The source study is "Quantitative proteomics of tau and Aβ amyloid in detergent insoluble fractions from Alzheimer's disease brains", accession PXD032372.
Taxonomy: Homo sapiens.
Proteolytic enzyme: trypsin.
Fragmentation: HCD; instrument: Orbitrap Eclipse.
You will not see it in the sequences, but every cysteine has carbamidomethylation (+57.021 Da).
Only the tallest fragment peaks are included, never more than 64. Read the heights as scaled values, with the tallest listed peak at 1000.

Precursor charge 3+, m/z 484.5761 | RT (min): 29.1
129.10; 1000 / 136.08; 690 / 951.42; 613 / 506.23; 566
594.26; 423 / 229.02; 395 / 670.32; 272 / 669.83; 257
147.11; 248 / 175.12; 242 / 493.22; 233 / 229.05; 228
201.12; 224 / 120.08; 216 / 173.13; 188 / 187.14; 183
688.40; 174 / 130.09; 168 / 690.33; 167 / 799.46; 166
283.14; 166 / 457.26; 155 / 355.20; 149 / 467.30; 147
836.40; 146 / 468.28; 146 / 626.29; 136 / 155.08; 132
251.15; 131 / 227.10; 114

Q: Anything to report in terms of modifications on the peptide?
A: None.

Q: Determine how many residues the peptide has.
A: Its length is 13 residues.

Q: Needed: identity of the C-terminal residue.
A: R, that is, arginine.

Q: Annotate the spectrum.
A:
- 173.13: a2
- 175.12: y1
- 201.12: b2
- 355.20: b4-H2O
- 493.22: y4
- 594.26: y5
- 626.29: y11^2
- 669.83: y12^2
- 690.33: y6-NH3
- 836.40: y7
- 951.42: y8

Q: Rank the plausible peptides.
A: LSTAKDELTCSAR
Certainty: 99%

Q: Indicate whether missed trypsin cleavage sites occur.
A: After K5; 1 in total.

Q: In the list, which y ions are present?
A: y1, y4, y5, y7, y8, y11 and y12.

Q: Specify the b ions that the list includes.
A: b2.

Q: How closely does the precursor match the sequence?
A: Since the calculated m/z is 484.5768, the error works out to -1.5 ppm.